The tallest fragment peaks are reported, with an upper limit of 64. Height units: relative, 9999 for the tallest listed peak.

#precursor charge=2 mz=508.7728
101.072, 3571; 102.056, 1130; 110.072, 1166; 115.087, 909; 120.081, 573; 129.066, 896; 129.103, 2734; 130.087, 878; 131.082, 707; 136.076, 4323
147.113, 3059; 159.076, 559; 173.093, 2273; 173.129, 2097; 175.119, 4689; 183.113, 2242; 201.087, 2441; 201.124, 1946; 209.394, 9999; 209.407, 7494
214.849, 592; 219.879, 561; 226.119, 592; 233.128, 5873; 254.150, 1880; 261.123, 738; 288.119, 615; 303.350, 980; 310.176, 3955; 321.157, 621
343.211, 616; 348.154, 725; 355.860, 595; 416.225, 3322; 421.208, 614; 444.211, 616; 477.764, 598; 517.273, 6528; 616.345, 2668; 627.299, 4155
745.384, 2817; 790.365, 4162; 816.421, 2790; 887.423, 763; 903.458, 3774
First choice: LSAEVTGPSR (firm)
Modifications: none
Calculated mass: 1015.5298 Da
Precursor error: +1.2 ppm
Explained intensity: 35%
Backbone bonds with an ion: 7 of 9
Observed mass: 1015.531 Da
Marked peaks:
* 102.06 = imm(E)
* 173.13 = a2
* 175.12 = y1
* 183.11 = b2-H2O
* 201.12 = b2
* 254.15 = b3-H2O
* 288.12 = internal SAE
* 416.23 = y4
* 517.27 = y5
* 616.35 = y6
* 745.38 = y7
* 816.42 = y8
* 903.46 = y9

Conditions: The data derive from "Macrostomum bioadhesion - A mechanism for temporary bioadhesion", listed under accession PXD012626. In terms of species, the sample is from Macrostomum lignano. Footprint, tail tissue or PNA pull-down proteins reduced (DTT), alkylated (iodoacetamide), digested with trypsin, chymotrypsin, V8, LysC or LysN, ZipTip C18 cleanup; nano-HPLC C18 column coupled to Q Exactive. Recorded for this sample: strain: DV1; material: tail tissue; extract: deglycosylated. Protein digestion was performed with trypsin. Instrument = Q Exactive; fragmentation = HCD.